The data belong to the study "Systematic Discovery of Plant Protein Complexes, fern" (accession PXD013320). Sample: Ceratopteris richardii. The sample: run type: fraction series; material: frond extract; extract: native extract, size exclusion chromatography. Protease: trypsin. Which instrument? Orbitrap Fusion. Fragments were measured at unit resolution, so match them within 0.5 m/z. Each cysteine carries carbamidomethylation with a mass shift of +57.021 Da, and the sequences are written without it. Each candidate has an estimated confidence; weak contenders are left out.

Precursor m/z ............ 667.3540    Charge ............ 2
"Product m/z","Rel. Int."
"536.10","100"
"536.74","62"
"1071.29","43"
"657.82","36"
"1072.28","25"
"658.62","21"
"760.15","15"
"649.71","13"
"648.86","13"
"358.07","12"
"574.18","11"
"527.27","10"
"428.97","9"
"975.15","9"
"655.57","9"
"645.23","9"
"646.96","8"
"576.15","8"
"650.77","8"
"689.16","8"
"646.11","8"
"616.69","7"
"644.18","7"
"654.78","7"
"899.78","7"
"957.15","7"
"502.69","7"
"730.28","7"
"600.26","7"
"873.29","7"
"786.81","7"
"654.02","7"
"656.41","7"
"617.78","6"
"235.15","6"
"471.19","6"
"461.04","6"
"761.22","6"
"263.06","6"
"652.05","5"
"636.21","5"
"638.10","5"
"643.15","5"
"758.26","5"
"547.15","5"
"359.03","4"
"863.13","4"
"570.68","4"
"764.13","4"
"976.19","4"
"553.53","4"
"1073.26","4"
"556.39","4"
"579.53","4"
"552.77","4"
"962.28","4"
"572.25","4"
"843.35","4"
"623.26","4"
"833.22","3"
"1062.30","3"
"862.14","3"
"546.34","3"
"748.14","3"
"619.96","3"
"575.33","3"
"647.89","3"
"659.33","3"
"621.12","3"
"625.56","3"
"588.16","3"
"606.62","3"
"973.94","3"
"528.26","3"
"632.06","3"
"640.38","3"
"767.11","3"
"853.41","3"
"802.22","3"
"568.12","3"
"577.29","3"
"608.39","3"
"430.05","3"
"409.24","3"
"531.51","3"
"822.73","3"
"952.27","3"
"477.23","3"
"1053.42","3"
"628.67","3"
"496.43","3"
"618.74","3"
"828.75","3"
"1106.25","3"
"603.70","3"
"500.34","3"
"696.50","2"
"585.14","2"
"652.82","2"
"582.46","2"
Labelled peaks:
536.10 → y10++
1071.29 → y10
1072.28 → y10 iso1
760.15 → y7
574.18 → b5
527.27 → y10-H2O++
645.23 → b6
576.15 → y5
689.16 → y6
761.22 → y7 iso1
263.06 → b2
758.26 → b7
575.33 → b5 iso1
577.29 → y5 iso1
1053.42 → y10-H2O
Proposed sequence: VYPTLALDENAK (99%)
Mods: none
Chemical formula: C60H96N14O20
Calculated monoisotopic mass: 1332.6925 Da
Precursor mass error: +0.7 ppm
Share of listed intensity explained: 33%
Backbone bonds with an ion: 4 of 11
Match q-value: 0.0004
Organism: Ceratopteris richardii
Order not shown by the fragments: V1-Y2, P3-L5, D8-K12